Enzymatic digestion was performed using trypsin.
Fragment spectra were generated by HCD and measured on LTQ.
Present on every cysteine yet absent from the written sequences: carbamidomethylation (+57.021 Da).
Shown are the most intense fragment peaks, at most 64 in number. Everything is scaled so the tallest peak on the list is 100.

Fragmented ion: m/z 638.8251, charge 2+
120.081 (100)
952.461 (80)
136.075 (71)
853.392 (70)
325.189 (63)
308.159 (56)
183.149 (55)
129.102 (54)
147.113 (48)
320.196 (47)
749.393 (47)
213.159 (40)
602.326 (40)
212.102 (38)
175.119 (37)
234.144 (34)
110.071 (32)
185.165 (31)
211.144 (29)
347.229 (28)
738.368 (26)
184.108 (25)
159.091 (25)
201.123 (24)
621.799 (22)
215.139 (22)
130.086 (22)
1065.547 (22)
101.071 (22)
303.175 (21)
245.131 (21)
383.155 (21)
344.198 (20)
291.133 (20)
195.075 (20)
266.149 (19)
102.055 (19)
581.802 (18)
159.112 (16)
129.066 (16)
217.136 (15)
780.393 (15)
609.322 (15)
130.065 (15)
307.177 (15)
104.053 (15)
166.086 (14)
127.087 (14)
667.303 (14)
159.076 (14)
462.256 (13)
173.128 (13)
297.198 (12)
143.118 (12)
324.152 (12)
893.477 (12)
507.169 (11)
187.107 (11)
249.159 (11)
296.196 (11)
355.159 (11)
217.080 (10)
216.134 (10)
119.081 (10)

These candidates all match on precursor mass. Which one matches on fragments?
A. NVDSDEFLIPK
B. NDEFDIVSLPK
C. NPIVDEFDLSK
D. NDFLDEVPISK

NPIVDEFDLSK, candidate C.

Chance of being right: 0.99
Annotated peaks: 102.055 Imm-E; 120.081 Imm-F; 129.102 y1-H2O; 130.086 y1-NH3; 147.113 y1; 173.128 int LS-CO; 183.149 int PI-CO; 184.108 a2; 185.165 int IV-CO; 195.075 b2-NH3; 201.123 int LS; 211.144 int PI; 212.102 b2; 213.159 int IV; 216.134 y2-H2O; 234.144 y2; 307.177 b3-H2O; 308.159 b3-NH3; 325.189 b3; 347.229 y3; 462.256 y4; 507.169 int DEFD; 581.802 y10^2; 609.322 y5; 738.368 y6; 853.392 y7; 952.461 y8; 1065.547 y9